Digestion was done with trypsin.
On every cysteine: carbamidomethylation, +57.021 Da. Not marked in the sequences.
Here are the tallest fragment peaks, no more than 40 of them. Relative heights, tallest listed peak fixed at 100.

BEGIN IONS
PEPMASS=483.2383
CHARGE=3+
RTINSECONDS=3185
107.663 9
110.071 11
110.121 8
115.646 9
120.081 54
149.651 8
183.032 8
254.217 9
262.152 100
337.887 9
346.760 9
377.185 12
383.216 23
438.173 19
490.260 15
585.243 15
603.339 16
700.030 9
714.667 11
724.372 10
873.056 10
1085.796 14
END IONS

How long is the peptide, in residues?
Residues: 12.

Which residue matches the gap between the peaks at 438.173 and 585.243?
The peaks are 147.070 apart, matching phenylalanine (F) with residue mass 147.068.

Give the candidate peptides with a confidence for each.
HGENFM(ox)ILLDSR
Conf.: almost certain, 99%
Could also be: -

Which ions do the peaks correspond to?
y2 (262.152), immonium F (120.081), b4 (438.173), y5 (603.339), b5 (585.243), y4 (490.260), y3 (377.185), immonium H (110.071)

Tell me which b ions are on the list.
b4 and b5.